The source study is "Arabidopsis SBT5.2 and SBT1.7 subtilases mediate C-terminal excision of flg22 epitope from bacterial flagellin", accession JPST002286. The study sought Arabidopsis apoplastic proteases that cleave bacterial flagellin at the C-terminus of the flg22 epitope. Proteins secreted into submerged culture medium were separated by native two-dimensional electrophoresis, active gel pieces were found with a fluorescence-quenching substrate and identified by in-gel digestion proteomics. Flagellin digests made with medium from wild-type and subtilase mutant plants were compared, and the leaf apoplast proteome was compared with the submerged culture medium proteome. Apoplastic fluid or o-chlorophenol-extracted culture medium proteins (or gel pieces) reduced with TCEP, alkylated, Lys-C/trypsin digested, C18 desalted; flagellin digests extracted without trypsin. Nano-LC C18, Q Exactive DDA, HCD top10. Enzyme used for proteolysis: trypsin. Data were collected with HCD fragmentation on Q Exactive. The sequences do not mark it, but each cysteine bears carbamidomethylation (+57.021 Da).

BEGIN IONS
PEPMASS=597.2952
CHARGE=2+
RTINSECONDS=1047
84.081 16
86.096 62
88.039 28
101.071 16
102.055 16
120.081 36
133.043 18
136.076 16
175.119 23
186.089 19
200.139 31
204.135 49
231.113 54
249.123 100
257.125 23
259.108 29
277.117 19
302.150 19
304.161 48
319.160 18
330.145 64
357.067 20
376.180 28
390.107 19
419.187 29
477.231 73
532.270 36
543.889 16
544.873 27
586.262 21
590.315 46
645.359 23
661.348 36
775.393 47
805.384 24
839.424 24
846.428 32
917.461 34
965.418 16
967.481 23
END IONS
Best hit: EFAANAITGDGK
Chance of being right: 0.99
Calculated mass: 1192.5724 Da; Bond coverage: 9 of 11; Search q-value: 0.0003; Observed mass: 1192.576 Da; Residues the ladder does not order: E1-F2, G11-K12
Ion assignments: 204.135 y2+, 319.160 y3+, 376.180 y4+, 477.231 y5+, 590.315 y6+, 661.348 y7+, 775.393 y8+, 846.428 y9+, 917.461 y10+, 277.117 b2+, 419.187 b4+, 259.108 b2-H2O+, 330.145 b3-H2O+, 586.262 b6-H2O+, 102.055 a1+, 249.123 a2+, 257.125 int. AAN, 84.081 imm K-NH3, 86.096 imm L/I, 88.039 imm D, 120.081 imm F